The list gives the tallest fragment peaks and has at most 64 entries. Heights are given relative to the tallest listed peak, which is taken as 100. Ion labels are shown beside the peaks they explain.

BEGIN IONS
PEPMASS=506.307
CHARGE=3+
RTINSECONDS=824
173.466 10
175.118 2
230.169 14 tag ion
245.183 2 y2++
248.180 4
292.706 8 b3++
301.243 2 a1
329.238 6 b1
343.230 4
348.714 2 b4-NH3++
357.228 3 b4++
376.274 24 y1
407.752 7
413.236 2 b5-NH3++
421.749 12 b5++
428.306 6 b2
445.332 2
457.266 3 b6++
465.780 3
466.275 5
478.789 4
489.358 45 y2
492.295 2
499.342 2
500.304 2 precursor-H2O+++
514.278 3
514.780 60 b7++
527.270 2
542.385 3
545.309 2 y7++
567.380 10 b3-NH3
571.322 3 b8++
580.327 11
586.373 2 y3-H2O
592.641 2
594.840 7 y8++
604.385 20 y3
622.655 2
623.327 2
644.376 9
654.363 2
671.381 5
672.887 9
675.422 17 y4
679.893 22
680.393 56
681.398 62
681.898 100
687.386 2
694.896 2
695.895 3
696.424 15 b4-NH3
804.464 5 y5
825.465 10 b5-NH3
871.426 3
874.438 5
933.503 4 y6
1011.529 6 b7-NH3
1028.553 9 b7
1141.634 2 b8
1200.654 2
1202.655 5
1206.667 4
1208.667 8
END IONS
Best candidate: [+229.1629]-VVREEADLK[+229.1629]
Certainty: high, 99%
Not ruled out: nothing close
Molecular formula: C61[13C]8H119N15[15N]2O20; Matched intensity: 45%; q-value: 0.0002; Protein match: Pyruvate carboxylase (CTHT_0073000, G0SHQ5); Location: 209-217; Precursor neutral mass: 1515.899 Da; Order not shown by the fragments: none

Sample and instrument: Organism: Thermochaetoides thermophila. Recorded for this sample: strain: CGMCC 3.17990; material: mycelium; medium: CCM medium; time: 3 days growth; temperature: 30, 50 and 55 °C mixed in one TMT set; fraction: 10. Proteins were cut into peptides with trypsin. Acquisition: HCD on Q Exactive Plus.